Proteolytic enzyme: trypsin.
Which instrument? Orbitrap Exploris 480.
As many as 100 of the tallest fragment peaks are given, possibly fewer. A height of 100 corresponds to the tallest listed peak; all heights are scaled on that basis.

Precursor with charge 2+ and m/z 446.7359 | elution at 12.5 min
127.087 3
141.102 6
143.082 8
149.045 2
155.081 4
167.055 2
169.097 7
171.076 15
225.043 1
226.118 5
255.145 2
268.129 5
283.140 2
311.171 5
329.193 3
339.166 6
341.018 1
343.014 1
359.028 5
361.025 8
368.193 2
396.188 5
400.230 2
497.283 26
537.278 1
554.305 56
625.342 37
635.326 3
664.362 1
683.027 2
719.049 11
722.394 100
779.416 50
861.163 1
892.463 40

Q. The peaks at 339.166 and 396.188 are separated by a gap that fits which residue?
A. The gap amounts to 57.022; the matching residue is glycine (G) at residue mass 57.021.

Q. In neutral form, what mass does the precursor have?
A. 891.457 Da, found by subtracting 1.00728 from the m/z and multiplying the difference by 2.

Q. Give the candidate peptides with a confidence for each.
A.
* PGPSGPAGPR, probability 99%

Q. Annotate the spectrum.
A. a2 (127.087), b2 (155.081), GPA internal (226.118), y2-17 (255.145), GPAG internal (283.140), a4 (311.171), y3 (329.193), b4 (339.166), a5 (368.193), b5 (396.188), y4 (400.230), y5 (497.283), y6-17 (537.278), y6 (554.305), precursor (892.463)

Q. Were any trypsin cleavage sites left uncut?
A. Zero missed sites.

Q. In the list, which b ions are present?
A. b2, b4 and b5.